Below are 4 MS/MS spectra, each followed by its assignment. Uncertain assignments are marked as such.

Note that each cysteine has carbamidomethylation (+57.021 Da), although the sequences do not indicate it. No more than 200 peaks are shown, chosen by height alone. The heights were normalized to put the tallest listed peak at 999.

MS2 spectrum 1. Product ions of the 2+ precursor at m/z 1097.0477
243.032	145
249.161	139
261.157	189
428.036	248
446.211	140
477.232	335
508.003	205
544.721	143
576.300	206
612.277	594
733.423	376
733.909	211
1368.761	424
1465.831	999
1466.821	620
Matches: {"QSMSLT[Phospho]PPLIEVLQVTDNK": 0.35, "QSMS[Phospho]LTPPLIEVLQVTDNK": 0.30, "QS[Phospho]MSLTPPLIEVLQVTDNK": 0.20}
Same sequence; the site is what is uncertain.
Organism: Homo sapiens
Fragment ions under the best match: 1465.831 y13; 733.423 y13^2; 477.232 y4; 576.300 y5; 261.157 y2

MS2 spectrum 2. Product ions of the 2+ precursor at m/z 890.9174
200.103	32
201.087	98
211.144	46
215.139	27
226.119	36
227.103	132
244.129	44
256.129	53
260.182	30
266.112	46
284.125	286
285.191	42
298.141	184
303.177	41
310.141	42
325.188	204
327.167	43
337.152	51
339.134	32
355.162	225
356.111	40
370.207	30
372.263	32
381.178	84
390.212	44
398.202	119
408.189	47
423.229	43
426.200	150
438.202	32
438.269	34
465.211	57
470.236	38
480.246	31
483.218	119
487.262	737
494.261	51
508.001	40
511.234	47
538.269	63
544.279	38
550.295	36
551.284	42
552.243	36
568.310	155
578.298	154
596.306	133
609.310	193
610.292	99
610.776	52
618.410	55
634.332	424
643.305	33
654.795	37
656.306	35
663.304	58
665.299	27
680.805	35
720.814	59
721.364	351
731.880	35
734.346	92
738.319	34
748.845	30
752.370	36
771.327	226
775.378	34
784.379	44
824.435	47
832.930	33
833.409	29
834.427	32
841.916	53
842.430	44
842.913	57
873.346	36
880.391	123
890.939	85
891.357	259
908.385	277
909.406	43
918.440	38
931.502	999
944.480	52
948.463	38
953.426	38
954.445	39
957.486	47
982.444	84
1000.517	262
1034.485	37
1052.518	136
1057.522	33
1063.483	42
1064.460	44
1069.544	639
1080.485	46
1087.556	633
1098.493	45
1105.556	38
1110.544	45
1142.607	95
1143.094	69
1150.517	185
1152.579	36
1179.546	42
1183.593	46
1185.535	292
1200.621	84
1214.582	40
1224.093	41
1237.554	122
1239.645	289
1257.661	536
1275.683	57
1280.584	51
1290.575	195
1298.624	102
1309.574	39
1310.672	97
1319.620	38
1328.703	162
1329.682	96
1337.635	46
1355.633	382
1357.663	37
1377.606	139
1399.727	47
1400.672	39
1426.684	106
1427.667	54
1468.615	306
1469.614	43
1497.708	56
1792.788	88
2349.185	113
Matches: {"GPEAAGLSS[Phospho]PLSFPSQR": 0.99}
Elemental formula: C74H118N21O28P
Precursor mass error: +0.5 ppm
Organism: Homo sapiens
Fragment ions: 931.502 y8; 487.262 y4; 1087.556 y10-H3PO4; 1257.661 y12-H3PO4; 634.332 y5; 1355.633 y12; 721.364 y6; 1185.535 y10; 284.125 b3; 1000.517 y9-H3PO4; 355.162 b4; 298.141 internal PEA; 1328.703 y13-H3PO4; 568.310 a7; 578.298 b7-H2O; 426.200 b5; 596.306 b7; 227.103 internal PE; 398.202 a5; 483.218 b6; 1426.684 y13; 1298.624 y11; 201.087 internal EA; 465.211 b6-H2O; 1497.708 y14; 256.129 a3; 337.152 b4-H2O; 408.189 b5-H2O; 1399.727 y14-H3PO4; 1337.635 y12-H2O; 211.144 internal PL; 266.112 b3-H2O; 1080.485 y9-H2O; 1098.493 y9; 390.212 y3; 327.167 a4; 303.177 y2; 544.279 y10-H3PO4^2; 470.236 y4-NH3; 200.103 internal AAG

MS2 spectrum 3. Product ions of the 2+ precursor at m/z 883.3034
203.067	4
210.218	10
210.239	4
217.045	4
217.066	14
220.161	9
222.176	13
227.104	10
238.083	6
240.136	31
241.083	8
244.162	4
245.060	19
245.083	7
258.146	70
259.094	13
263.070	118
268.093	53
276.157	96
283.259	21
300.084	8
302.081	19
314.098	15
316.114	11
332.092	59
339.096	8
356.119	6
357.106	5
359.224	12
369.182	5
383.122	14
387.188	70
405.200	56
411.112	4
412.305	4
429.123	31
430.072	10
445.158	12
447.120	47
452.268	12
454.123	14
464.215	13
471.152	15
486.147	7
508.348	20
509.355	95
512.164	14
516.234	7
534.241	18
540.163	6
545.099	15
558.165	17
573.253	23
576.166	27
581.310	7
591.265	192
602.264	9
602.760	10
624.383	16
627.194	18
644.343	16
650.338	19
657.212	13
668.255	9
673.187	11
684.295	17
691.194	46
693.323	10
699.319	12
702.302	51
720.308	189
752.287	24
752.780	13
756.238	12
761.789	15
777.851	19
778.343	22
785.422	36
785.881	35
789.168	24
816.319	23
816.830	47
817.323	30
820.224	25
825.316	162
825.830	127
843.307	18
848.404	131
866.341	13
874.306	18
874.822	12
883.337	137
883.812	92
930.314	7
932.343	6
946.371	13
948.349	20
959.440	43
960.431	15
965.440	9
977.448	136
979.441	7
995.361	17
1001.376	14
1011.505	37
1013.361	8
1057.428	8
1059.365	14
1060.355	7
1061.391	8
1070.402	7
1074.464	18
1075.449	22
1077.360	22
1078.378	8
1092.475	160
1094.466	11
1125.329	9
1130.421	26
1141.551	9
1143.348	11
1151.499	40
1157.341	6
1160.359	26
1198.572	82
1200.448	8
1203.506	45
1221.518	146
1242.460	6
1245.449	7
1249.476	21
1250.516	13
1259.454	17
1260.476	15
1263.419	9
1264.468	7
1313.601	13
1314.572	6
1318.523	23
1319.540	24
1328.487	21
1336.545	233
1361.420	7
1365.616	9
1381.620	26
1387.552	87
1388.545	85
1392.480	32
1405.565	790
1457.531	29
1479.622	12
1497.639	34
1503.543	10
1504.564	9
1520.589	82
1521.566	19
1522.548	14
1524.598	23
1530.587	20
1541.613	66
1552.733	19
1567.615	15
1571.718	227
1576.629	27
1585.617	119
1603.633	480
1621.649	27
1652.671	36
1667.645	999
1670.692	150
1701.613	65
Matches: {"M[Oxidation]DS[Phospho]DEDEKEGEEEK": 0.99}
Elemental formula: C64H101N16O38PS
Precursor mass error: +0.1 ppm
Organism: Homo sapiens
Fragment ions: 1405.565 y12-H3PO4; 1336.545 y11; 591.265 y5; 720.308 y6; 1092.475 y9; 1221.518 y10; 977.448 y8; 848.404 y7; 263.070 b2; 276.157 y2; 1520.589 y13-H3PO4; 258.146 y2-H2O; 387.188 y3-H2O; 332.092 b3-H3PO4; 405.200 y3; 702.302 y6-H2O; 447.120 b4-H3PO4; 691.194 b6-H3PO4; 1203.506 y10-H2O; 959.440 y8-H2O; 1392.480 b12-H3PO4; 576.166 b5-H3PO4; 789.168 b6; 1318.523 y11-H2O; 573.253 y5-H2O; 1075.449 y9-NH3; 245.060 b2-H2O; 534.241 y4; 1074.464 y9-H2O; 874.306 parent-H2O^2; 545.099 b4; 259.094 internal EE; 445.158 internal EGEE; 316.114 internal EGE; 430.072 b3; 1503.543 y12; 241.083 internal EE-H2O; 516.234 y4-H2O; 1361.420 b11; 1157.341 b9-H2O

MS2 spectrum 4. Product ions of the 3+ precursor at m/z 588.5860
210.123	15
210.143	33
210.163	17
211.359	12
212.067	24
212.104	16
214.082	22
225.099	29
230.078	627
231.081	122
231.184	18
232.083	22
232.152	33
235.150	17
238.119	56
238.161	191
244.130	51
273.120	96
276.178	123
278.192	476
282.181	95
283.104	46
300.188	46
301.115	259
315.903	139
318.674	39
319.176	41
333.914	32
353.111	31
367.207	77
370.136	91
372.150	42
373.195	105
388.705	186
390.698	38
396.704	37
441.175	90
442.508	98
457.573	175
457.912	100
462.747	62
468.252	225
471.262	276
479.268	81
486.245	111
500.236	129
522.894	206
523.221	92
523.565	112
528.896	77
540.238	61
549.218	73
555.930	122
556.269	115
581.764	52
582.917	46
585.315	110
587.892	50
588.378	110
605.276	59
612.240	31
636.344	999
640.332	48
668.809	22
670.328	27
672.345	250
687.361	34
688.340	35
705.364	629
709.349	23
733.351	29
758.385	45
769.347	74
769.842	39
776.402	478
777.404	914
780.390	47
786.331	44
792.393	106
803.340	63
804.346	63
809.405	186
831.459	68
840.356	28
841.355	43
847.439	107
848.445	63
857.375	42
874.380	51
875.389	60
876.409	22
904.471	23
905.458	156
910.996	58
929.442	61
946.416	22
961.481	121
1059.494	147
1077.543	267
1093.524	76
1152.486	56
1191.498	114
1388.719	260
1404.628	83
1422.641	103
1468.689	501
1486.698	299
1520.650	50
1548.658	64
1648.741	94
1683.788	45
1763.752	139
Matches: {"KDSQNSS[Phospho]QHSVSSHR": 0.55, "KDSQNS[Phospho]SQHSVSSHR": 0.25, "KDS[Phospho]QNSSQHSVSSHR": 0.05}
Same sequence; the site is what is uncertain.
Organism: Homo sapiens
Fragment ions under the best match: 672.345 y6; 809.405 y7; 1763.752 parent; 555.930 parent-H3PO4^3; 556.269 parent-H3PO4^3 M+1; 1191.498 y10; 486.245 y4; 585.315 y5; 1093.524 y10-H3PO4; 769.347 y14-H3PO4^2; 244.130 b2; 582.917 parent-NH3^3; 857.375 b8-H3PO4; 769.842 y14-H3PO4^2 M+1

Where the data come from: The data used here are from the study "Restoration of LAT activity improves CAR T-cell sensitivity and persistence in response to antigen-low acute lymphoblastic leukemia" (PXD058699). The sample is from Homo sapiens. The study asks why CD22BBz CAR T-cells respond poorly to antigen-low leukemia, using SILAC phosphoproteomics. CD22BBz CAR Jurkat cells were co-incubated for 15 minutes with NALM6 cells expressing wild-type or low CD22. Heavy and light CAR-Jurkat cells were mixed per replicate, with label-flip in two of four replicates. Proteolysis was carried out with trypsin. Data acquired on Q Exactive HF-X. Note that fragments of known charge are reported as if singly charged.